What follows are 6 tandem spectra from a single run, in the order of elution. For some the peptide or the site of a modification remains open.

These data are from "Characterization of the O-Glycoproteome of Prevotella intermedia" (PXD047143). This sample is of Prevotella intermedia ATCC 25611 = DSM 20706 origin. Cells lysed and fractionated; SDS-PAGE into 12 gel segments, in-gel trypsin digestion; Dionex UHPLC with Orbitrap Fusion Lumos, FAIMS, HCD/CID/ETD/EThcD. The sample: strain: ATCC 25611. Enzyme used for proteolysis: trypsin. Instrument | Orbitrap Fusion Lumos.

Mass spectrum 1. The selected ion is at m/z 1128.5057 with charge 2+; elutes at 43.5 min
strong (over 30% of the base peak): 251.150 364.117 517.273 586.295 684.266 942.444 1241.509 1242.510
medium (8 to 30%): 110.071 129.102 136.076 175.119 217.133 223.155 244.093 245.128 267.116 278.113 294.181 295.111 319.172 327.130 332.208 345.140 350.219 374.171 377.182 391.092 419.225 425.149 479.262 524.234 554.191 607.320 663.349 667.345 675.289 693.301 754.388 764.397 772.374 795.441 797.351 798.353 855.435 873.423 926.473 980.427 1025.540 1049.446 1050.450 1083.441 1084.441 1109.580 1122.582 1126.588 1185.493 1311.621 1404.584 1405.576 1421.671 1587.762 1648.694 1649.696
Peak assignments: 419.225 = y5, 663.349 = y7 +ML, 764.397 = y8 +T, 1122.582 = y12, 278.113 = b2 +NY, 425.149 = b3 +M[+15.9949], 554.191 = b4 +E, 129.102 = y1-H2O, 136.076 = imm(Y)
Plausible peptides:
* NYM[+15.9949]EYIWDGSTLTMLGAGSK as its M+3 isotope, 80%
* other, 20%

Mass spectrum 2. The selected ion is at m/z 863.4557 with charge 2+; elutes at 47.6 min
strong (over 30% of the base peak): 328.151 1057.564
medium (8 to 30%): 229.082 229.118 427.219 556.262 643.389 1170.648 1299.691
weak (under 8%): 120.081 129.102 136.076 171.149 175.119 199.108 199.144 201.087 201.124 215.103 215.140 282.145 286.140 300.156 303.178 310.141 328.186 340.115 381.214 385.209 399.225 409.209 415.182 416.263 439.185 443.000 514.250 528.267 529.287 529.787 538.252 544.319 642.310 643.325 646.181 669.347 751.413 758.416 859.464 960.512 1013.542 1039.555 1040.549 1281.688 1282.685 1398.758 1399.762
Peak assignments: 175.119 = y1 +R, 303.178 = y3 +GA, 416.263 = y4 +L, 544.319 = y5 +Q, 643.389 = y6 +V, 758.416 = y7 +D, 859.464 = y8 +T, 960.512 = y9 +T, 1057.564 = y10 +P, 529.287 = y10^2, 1170.648 = y11 +I, 1299.691 = y12 +E, 1398.758 = y13 +V, 229.082 = b2 +[+42.0106]-AD, 328.151 = b3 +V, 427.219 = b4 +V, 556.262 = b5 +E, 669.347 = b6 +I, 1039.555 = y10-H2O, 1281.688 = y12-H2O, 310.141 = b3-H2O, 409.209 = b4-H2O, 538.252 = b5-H2O, 201.087 = a2, 300.156 = a3, 399.225 = a4, 528.267 = a5, 171.149 = internal-VV-CO, 199.108 = internal-PT, 199.144 = internal-VV, 201.124 = internal-VE-CO, 215.103 = internal-DV, 229.118 = internal-VE, 328.186 = internal-VVE, 415.182 = internal-PTTD, 514.250 = internal-PTTDV, 642.310 = internal-PTTDVQ, 529.787 = y10^2 13C, 1399.762 = y13 13C
Plausible peptides:
* [+42.0106]-ADVVEIPTTDVQLGAR, 85%
* other, 15%
Chemical formula: C74H124N20O27
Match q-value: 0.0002

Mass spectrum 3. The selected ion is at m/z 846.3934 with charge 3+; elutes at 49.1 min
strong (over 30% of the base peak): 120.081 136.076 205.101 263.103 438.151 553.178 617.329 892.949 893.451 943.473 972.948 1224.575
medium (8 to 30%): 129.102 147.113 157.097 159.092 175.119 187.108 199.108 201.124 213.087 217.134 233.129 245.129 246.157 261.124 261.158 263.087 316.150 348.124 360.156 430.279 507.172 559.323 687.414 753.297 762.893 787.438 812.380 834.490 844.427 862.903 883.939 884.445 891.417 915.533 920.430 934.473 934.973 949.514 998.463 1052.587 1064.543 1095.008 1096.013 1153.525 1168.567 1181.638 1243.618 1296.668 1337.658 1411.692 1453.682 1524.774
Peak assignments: 147.113 = y1 +K, 261.158 = y2 +N, 617.329 = y6, 787.438 = y8 +GL, 915.533 = y9 +K, 1052.587 = y10 +H, 1181.638 = y11 +E, 1296.668 = y12 +D, 1411.692 = y13 +D, 1524.774 = y14 +I, 762.893 = y14^2, 844.427 = y15^2 +Y, 892.949 = y16^2 +P, 943.473 = y17^2 +T, 438.151 = b3 +C[+39.9949]FF, 553.178 = b4 +D, 753.297 = b6 +VT, 129.102 = y1-H2O, 883.939 = y16-H2O^2, 884.445 = y16-NH3^2, 934.473 = y17-H2O^2, 263.087 = a2, 199.108 = internal-TP, 201.124 = internal-VT, 233.129 = internal-PY-CO, 261.124 = internal-PY, 263.103 = internal-FD, 316.150 = internal-DVT, 120.081 = imm(F), 136.076 = imm(Y), 893.451 = y16^2 13C, 934.973 = y17-H2O^2 13C
Plausible peptides:
* C[+39.9949]FFDVTPYIDDEHKGLPTASNK, 70%
* other, 30%

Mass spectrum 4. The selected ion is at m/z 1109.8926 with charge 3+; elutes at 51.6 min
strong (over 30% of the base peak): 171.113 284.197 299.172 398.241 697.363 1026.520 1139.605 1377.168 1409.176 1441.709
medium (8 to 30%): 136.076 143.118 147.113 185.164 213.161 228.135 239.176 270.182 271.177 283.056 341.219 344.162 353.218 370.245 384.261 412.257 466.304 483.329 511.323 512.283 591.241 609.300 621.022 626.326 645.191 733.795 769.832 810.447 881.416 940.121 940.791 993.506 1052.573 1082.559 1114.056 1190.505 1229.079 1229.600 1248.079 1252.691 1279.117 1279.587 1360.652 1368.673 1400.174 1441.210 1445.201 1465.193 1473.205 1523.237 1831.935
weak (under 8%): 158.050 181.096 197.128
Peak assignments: 147.113 = y1 +K, 512.283 = y4 +HDI, 626.326 = y5 +N, 697.363 = y6 +A, 810.447 = y7 +I, 1026.520 = y9 +SE, 1139.605 = y10 +L, 1252.691 = y11 +L, 1114.056 = y19^2, 1360.652 = y23^2, 1409.176 = y24^2 +P, 1473.205 = y26^2 +GA, 171.113 = b2 +GL, 284.197 = b3 +I, 511.323 = b6 +VGA, 609.300 = y5-NH3, 1377.168 = y24-CH4SO^2, 1441.210 = y26-CH4SO^2, 1400.174 = b26-NH3^2, 143.118 = a2, 483.329 = a6, 185.164 = internal-IV-CO, 213.161 = internal-IV, 228.135 = internal-VGA, 270.182 = internal-IVG, 299.172 = internal-IAN, 341.219 = internal-IVGA, 591.241 = internal-PTYNN[+0.9840], 136.076 = imm(Y), 1441.709 = y26-CH4SO^2 13C
Plausible peptides:
* GLIVGAPTYNN[+0.9840]GLYHEM[+15.9949]EVLLSEIANHDIK, 80%
* GLIVGAPTYN[+0.9840]NGLYHEM[+15.9949]EVLLSEIANHDIK, 10%
Localization is not certain.

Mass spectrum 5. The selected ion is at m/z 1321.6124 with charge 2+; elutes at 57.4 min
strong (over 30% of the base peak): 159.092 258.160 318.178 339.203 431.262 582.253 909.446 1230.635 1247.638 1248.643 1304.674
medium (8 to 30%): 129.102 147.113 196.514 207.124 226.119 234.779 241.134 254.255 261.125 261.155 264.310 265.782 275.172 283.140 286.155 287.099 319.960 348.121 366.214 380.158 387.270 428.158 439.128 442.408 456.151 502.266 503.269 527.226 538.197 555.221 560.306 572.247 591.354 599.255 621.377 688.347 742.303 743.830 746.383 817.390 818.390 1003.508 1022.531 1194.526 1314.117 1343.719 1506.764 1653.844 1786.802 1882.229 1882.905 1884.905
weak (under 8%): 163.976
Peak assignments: 147.113 = y1 +K, 261.155 = y2 +N, 318.178 = y3 +G, 431.262 = y4 +I, 560.306 = y5 +E, 746.383 = y6 +W, 909.446 = y7 +Y, 1022.531 = y8 +I, 1247.638 = y10 +PQ, 286.155 = b2 +WV, 572.247 = b5 +NN[+0.9840]G, 129.102 = y1-H2O, 555.221 = b5-NH3, 258.160 = a2, 287.099 = internal-NN[+0.9840]G, 339.203 = internal-PQI, 439.128 = internal-DYC[+57.0215], 502.266 = internal-PQIY, 538.197 = internal-VDYC[+57.0215], 688.347 = internal-PQIYW, 817.390 = internal-PQIYWE, 159.092 = imm(W), 503.269 = internal-PQIY 13C, 818.390 = internal-PQIYWE 13C, 1248.643 = y10 13C
Plausible peptides:
* WVNN[+0.9840]GWVDYC[+57.0215]VPQIYWEIGNK as its M+1 isotope, 65%
* WVN[+0.9840]NGWVDYC[+57.0215]VPQIYWEIGNK as its M+1 isotope, 25%

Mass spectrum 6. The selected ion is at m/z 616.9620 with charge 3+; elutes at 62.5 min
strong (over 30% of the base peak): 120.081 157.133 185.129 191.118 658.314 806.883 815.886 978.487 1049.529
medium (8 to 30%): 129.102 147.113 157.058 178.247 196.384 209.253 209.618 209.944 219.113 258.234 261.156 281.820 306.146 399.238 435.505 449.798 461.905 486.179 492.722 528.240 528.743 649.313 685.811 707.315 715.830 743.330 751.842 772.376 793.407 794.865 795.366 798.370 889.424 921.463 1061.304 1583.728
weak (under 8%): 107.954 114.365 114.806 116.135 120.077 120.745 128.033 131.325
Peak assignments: 147.113 = y1 +K, 261.156 = y2 +N, 658.314 = y12^2, 715.830 = y13^2 +D, 772.376 = y14^2 +I, 815.886 = y15^2 +S, 889.424 = y16^2 +F, 219.113 = b2 +AF, 306.146 = b3 +S, 129.102 = y1-H2O, 649.313 = y12-H2O^2, 707.315 = y13-NH3^2, 806.883 = y15-H2O^2, 191.118 = a2, 120.081 = imm(F)
Plausible peptides:
* AFSIDGILEAVVGYDNK and a calcium ion in place of two protons (+37.947 Da), position not fixed by the fragments, 40%
* other, 60%